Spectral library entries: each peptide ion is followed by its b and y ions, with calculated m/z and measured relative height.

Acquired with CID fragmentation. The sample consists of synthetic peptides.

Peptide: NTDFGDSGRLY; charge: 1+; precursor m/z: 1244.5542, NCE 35
'451.266' '1' <y3> / '478.193' '1' <b4> / '508.288' '1' <y4> / '535.215' '1' <b5> / '595.320' '66' <y5>
'650.242' '1' <b6> / '710.347' '2' <y6> / '737.274' '1' <b7> / '767.368' '2' <y7> / '794.295' '1' <b8>
'914.437' '100' <y8> / '950.396' '12' <b9> / '1029.464' '7' <y9> / '1063.480' '7' <b10> / '1130.511' '2' <y10>

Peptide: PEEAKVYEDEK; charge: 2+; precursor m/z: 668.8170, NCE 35
'227.103' '15' <b2> / '276.155' '34' <y2> / '278.142' '1' <b5++> / '342.148' '1' <y5++> / '356.145' '21' <b3>
'391.182' '15' <y3> / '409.208' '1' <b7++> / '427.182' '21' <b4> / '455.729' '1' <y7++> / '473.729' '1' <b8++>
'491.248' '2' <y8++> / '520.225' '9' <y4> / '531.243' '3' <b9++> / '555.277' '28' <b5> / '555.769' '28' <y9++>
'595.764' '3' <b10++> / '620.291' '19' <y10++> / '654.346' '19' <b6> / '683.288' '41' <y5> / '782.357' '52' <y6>
'817.409' '13' <b7> / '910.452' '29' <y7> / '946.452' '21' <b8> / '981.489' '35' <y8> / '1061.479' '100' <b9>
'1110.531' '36' <y9> / '1190.521' '17' <b10> / '1239.574' '6' <y10>

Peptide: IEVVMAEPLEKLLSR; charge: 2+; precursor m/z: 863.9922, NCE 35
'243.134' '2' <b2> / '262.151' '1' <y2> / '342.202' '10' <b3> / '375.235' '3' <y3> / '441.271' '6' <b4>
'478.300' '4' <y8++> / '488.319' '4' <y4> / '542.822' '1' <y9++> / '572.311' '3' <b5> / '578.340' '3' <y10++>
'616.414' '10' <y5> / '620.336' '1' <b11++> / '643.860' '15' <y11++> / '693.395' '16' <y12++> / '733.420' '1' <b13++>
'742.929' '36' <y13++> / '745.457' '4' <y6> / '772.391' '7' <b7> / '807.450' '5' <y14++> / '858.541' '1' <y7>
'869.444' '1' <b8> / '955.594' '100' <y8> / '982.528' '1' <b9> / '1084.636' '45' <y9> / '1111.570' '2' <b10>
'1155.673' '55' <y10> / '1239.665' '1' <b11> / '1286.714' '45' <y11> / '1352.749' '3' <b12> / '1385.782' '10' <y12>
'1465.833' '2' <b13> / '1484.850' '3' <y13> / '1552.865' '1' <b14> / '1613.893' '1' <y14>

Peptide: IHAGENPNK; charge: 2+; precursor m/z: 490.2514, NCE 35
'147.113' '1' <y1> / '190.108' '1' <b4++> / '251.150' '45' <b2> / '261.156' '1' <y2> / '322.187' '13' <b3>
'329.661' '1' <y6++> / '358.208' '6' <y3> / '360.177' '3' <b7++> / '365.180' '1' <y7++> / '379.209' '17' <b4>
'417.199' '6' <b8++> / '433.709' '57' <y8++> / '472.251' '67' <y4> / '508.251' '9' <b5> / '601.294' '6' <y5>
'622.294' '9' <b6> / '658.315' '22' <y6> / '719.347' '2' <b7> / '729.353' '100' <y7> / '833.390' '4' <b8>
'866.411' '2' <y8>

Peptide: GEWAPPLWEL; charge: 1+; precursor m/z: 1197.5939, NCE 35
'373.151' '1' <b3> / '444.188' '1' <b4> / '447.224' '1' <y3> / '541.241' '1' <b5> / '560.308' '1' <y4>
'638.293' '1' <b6> / '657.361' '2' <y5> / '751.377' '7' <b7> / '754.413' '100' <y6> / '825.451' '10' <y7>
'937.457' '40' <b8> / '1011.530' '4' <y8> / '1066.499' '23' <b9> / '1140.572' '1' <y9>

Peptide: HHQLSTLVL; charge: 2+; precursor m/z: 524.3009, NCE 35
'231.170' '7' <y2> / '275.125' '2' <b2> / '302.154' '1' <b5++> / '344.254' '4' <y3> / '352.677' '2' <b6++>
'403.184' '2' <b3> / '409.219' '50' <b7++> / '458.754' '100' <b8++> / '516.268' '17' <b4> / '603.300' '1' <b5>
'645.418' '3' <y6> / '704.347' '5' <b6> / '773.477' '4' <y7> / '817.432' '21' <b7> / '910.536' '1' <y8>
'916.500' '3' <b8>

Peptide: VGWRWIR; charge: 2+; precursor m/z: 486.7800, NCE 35
'157.097' '6' <b2> / '175.119' '60' <y1> / '250.142' '1' <b4++> / '288.203' '11' <y2> / '315.695' '5' <y4++>
'343.176' '5' <b3> / '343.182' '5' <b5++> / '399.724' '3' <b6++> / '408.735' '17' <y5++> / '437.246' '14' <y6++>
'474.282' '51' <y3> / '499.278' '18' <b4> / '630.383' '2' <y4> / '685.357' '21' <b5> / '798.441' '100' <b6>
'816.463' '21' <y5> / '873.484' '1' <y6>

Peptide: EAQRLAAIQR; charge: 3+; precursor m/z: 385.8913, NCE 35
'152.092' '1' <y2++> / '175.119' '4' <y1> / '201.087' '1' <b2> / '208.634' '6' <y3++> / '243.127' '1' <b4++>
'244.153' '17' <y4++> / '279.672' '2' <y5++> / '299.669' '1' <b5++> / '303.178' '18' <y2> / '335.188' '4' <b6++>
'336.214' '2' <y6++> / '370.706' '2' <b7++> / '414.264' '6' <y7++> / '416.262' '32' <y3> / '427.248' '1' <b8++>
'478.293' '5' <y8++> / '485.247' '1' <b4> / '487.299' '100' <y4> / '491.277' '1' <b9++> / '558.336' '7' <y5>
'598.331' '1' <b5> / '669.368' '1' <b6> / '671.420' '1' <y6> / '740.405' '1' <b7> / '853.489' '1' <b8>

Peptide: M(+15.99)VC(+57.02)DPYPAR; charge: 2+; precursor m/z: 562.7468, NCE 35
'175.119' '3' <y1> / '246.156' '2' <y2> / '247.111' '25' <b2> / '302.166' '2' <y5++> / '343.209' '55' <y3>
'359.680' '1' <y6++> / '407.142' '25' <b3> / '439.695' '6' <y7++> / '489.229' '1' <y8++> / '506.272' '6' <y4>
'522.169' '65' <b4> / '603.325' '100' <y5> / '619.221' '2' <b5> / '718.352' '41' <y6> / '782.285' '32' <b6>
'878.383' '91' <y7> / '879.338' '35' <b7> / '950.375' '6' <b8> / '977.451' '3' <y8>

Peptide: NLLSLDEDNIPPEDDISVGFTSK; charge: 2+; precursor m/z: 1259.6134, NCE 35
'428.250' '1' <b4> / '482.261' '1' <y4> / '539.282' '4' <y5> / '541.334' '1' <b5> / '599.285' '1' <y11++>
'638.351' '1' <y6> / '656.361' '1' <b6> / '696.338' '1' <y13++> / '725.383' '4' <y7> / '785.404' '1' <b7>
'838.467' '1' <y8> / '867.415' '1' <y16++> / '900.431' '2' <b8> / '953.494' '2' <y9> / '989.450' '1' <y18++>
'1014.474' '4' <b9> / '1045.992' '1' <y19++> / '1068.521' '2' <y10> / '1089.508' '1' <y20++> / '1127.558' '40' <b10>
'1146.050' '1' <y21++> / '1197.563' '1' <y11> / '1224.611' '1' <b11> / '1294.616' '2' <y12> / '1321.663' '1' <b12>
'1391.669' '100' <y13> / '1450.706' '1' <b13> / '1504.753' '2' <y14> / '1565.733' '1' <b14> / '1618.796' '2' <y15>
'1680.760' '1' <b15> / '1733.823' '2' <y16> / '1793.844' '1' <b16> / '1862.865' '1' <y17> / '1880.876' '1' <b17>
'1977.892' '1' <y18> / '1979.944' '3' <b18>

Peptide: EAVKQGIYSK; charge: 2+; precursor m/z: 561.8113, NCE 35
'201.087' '25' <b2> / '234.145' '36' <y2> / '300.155' '15' <b3> / '348.190' '1' <y6++> / '397.208' '58' <y3>
'412.237' '48' <y7++> / '428.250' '6' <b4> / '445.243' '3' <b8++> / '461.771' '100' <y8++> / '488.759' '11' <b9++>
'497.290' '61' <y9++> / '510.292' '7' <y4> / '556.309' '2' <b5> / '567.314' '46' <y5> / '613.330' '4' <b6>
'695.372' '95' <y6> / '726.414' '18' <b7> / '823.467' '88' <y7> / '889.478' '19' <b8> / '922.536' '18' <y8>
'976.510' '76' <b9> / '993.573' '2' <y9>

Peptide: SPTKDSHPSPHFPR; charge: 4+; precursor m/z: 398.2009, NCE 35
'136.589' '1' <y2++> / '175.119' '3' <y1> / '185.092' '6' <b2> / '186.105' '1' <y4+++> / '207.621' '1' <b4++>
'210.124' '3' <y3++> / '218.455' '1' <y5+++> / '247.466' '1' <y6+++> / '265.134' '1' <b5++> / '272.172' '14' <y2>
'278.653' '2' <y4++> / '279.817' '3' <y7+++> / '284.140' '1' <b8+++> / '286.140' '1' <b3> / '308.650' '2' <b6++>
'325.503' '2' <y8+++> / '327.180' '11' <y5++> / '345.502' '2' <b10+++> / '354.514' '100' <y9+++> / '370.696' '3' <y6++>
'377.180' '16' <b7++> / '391.188' '9' <b11+++> / '414.235' '2' <b4> / '419.222' '42' <y7++> / '419.240' '42' <y3>
'425.706' '2' <b8++> / '435.555' '4' <y11+++> / '440.211' '6' <b12+++> / '469.222' '13' <b9++> / '469.237' '13' <y12+++>
'472.562' '6' <b13+++> / '487.751' '2' <y8++> / '501.588' '11' <y13+++> / '517.749' '2' <b10++> / '529.262' '24' <b5>
'531.267' '5' <y9++> / '556.299' '1' <y4> / '586.278' '15' <b11++> / '588.781' '4' <y10++> / '616.294' '1' <b6>
'652.828' '1' <y11++> / '653.352' '3' <y5> / '659.812' '1' <b12++> / '703.352' '1' <y12++> / '708.339' '1' <b13++>
'740.384' '1' <y6> / '753.353' '1' <b7> / '837.437' '1' <y7> / '850.405' '1' <b8> / '937.437' '1' <b9>

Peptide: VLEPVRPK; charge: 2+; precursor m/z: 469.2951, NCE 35
'147.113' '1' <y1> / '213.160' '34' <b2> / '244.166' '3' <y2> / '250.171' '1' <y4++> / '298.698' '5' <y5++>
'342.202' '16' <b3> / '363.219' '13' <y6++> / '396.242' '1' <b7++> / '400.267' '3' <y3> / '419.761' '14' <y7++>
'439.255' '1' <b4> / '499.335' '1' <y4> / '538.324' '1' <b5> / '596.388' '100' <y5> / '694.425' '4' <b6>
'725.430' '48' <y6> / '791.477' '1' <b7> / '838.515' '2' <y7>

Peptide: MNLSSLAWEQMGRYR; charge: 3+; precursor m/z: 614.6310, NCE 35
'175.119' '1' <y1> / '246.091' '17' <b2> / '276.156' '1' <y4++> / '338.182' '1' <y2> / '359.175' '9' <b3>
'405.706' '1' <y6++> / '446.207' '2' <b4> / '470.227' '2' <y7++> / '494.283' '3' <y3> / '533.239' '3' <b5>
'551.305' '1' <y4> / '563.267' '7' <y8++> / '598.785' '17' <y9++> / '646.323' '4' <b6> / '655.327' '11' <y10++>
'682.345' '1' <y5> / '698.843' '44' <y11++> / '717.360' '1' <b7> / '742.359' '85' <y12++> / '752.855' '1' <b13++>
'798.901' '100' <y13++> / '810.404' '1' <y6> / '855.923' '55' <y14++> / '903.439' '1' <b8> / '1032.482' '1' <b9>
'1160.541' '1' <b10>